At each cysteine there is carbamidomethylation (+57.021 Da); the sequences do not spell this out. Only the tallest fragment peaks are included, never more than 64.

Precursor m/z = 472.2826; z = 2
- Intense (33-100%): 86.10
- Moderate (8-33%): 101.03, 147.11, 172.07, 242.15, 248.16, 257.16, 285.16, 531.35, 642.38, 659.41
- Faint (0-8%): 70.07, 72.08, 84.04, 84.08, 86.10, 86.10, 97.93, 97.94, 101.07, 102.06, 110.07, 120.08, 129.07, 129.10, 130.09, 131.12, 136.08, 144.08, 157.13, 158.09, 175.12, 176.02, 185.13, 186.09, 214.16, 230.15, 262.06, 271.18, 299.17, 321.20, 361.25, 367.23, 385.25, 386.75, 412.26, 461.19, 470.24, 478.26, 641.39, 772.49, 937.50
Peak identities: 84.04 immonium Q-NH3, 84.08 immonium K-NH3, 86.10 immonium L/I, 101.03 b1+, 101.07 immonium Q, 129.10 y1-H2O+, 130.09 y1-NH3+, 144.08 a2+, 147.11 y1+, 157.13 AL-CO internal, 158.09 QG-CO internal, 172.07 b2+, 185.13 AL internal, 186.09 QG internal, 214.16 LQ-CO internal, 230.15 y2-H2O+, 242.15 LQ internal, 248.16 y2+, 257.16 a3+, 285.16 b3+, 299.17 LQG internal, 321.20 y6-H2O++, 361.25 y3+, 386.75 y7++, 412.26 LQGL internal, 470.24 b5+, 531.35 y5+, 641.39 y6-H2O+, 642.38 y6-NH3+, 659.41 y6+, 772.49 y7+
Proposed sequence: [+43.0058]-GALQGLITK
Conf.: strong, 85%
Formula: C41H74N12O13
Calculated monoisotopic mass: 942.5498 Da
Precursor error: +0.9 ppm
Share of listed intensity explained: 87%
Bond coverage: 8 of 8
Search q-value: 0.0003
Precursor neutral mass: 942.551 Da
Order not fixed by the main ion series: none

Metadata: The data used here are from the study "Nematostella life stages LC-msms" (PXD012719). Species of origin: Nematostella vectensis. Enzymatic digestion was performed using trypsin. Setup: Q Exactive, HCD.